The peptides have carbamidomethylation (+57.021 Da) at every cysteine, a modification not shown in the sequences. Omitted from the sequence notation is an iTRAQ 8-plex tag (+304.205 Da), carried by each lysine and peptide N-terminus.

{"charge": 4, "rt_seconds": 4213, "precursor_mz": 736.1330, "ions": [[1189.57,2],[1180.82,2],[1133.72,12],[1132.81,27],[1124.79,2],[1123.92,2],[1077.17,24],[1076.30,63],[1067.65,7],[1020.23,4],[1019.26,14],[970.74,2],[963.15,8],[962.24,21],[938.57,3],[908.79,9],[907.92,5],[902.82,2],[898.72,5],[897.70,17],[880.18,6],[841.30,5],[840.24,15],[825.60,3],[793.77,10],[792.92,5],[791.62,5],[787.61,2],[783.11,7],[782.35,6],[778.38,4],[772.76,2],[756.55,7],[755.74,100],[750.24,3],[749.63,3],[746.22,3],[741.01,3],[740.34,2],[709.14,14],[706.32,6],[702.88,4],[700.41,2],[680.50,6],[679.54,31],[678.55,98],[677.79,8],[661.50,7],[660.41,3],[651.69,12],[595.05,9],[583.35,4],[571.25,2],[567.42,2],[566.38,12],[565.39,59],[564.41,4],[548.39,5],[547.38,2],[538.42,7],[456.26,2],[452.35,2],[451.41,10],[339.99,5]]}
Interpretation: YDNQIHIIDFDDENNIINK (very strong)
PTMs: only the fixed ones | Formula: C116[13C]14H201N33[15N]2O42 | Precursor error: -1.7 ppm | Intensity explained: 58% | Cleavages seen: 13 of 18 | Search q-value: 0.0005 | Observed mass: 2940.503 Da
Peak identities:
mz,ion
451.41,y1
452.35,y1 isotope
547.38,y2-H2O
548.39,y2-NH3
565.39,y2
566.38,y2 isotope
583.35,b2
595.05,b7++
651.69,b8++
661.50,y3-NH3
678.55,y3
679.54,y3 isotope
709.14,b9++
791.62,y4
840.24,b11++
897.70,b12++
938.57,b5
962.24,b13++
1019.26,b14++
1076.30,b15++
1132.81,b16++

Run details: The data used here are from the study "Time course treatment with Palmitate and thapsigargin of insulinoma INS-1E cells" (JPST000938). Sample: Rattus rattus. Sample conditions: material: INS-1E insulinoma cells; strain: INS-1E. The proteins underwent trypsin digestion. Fragmentation: CID; instrument: LTQ Orbitrap Velos. Fragments were measured at unit resolution, so match them within 0.5 m/z.